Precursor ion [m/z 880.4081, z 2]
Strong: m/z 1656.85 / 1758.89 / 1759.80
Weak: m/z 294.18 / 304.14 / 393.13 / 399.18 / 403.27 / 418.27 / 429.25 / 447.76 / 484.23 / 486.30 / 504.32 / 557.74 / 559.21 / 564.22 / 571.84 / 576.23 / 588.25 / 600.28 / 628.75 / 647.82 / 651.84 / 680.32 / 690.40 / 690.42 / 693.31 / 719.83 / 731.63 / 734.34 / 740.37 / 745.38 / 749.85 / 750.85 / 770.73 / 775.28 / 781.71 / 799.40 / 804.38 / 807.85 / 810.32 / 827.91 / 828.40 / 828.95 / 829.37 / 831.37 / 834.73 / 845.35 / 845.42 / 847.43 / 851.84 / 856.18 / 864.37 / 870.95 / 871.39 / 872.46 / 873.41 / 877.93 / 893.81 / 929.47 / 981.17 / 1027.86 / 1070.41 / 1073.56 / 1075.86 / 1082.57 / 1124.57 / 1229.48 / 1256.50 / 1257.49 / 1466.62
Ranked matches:
* (+57.02)-GFHC(+57.02)ESSAHWPIFK [0.25]
* GFH(+57.02)C(+57.02)ESSAHWPIFK [0.05]
Measured neutral mass: 1758.802 Da
Labelled peaks for the first candidate:
m/z 399.18: b_3
m/z 486.30: y_4-H2O
m/z 504.32: y_4
m/z 559.21: b_4
m/z 628.75: b_10²⁺
m/z 690.40: y_5
m/z 749.85: y_12²⁺
m/z 775.28: b_6
m/z 871.39: precursor-H2O²⁺
m/z 1070.41: b_9
m/z 1256.50: b_10
m/z 1466.62: b_12
m/z 1759.80: precursor

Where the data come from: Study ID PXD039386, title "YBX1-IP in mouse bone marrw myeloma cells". Species: Mus musculus. Proteolysis was carried out with trypsin. The spectra come from Q Exactive HF, and fragmentation was by CID.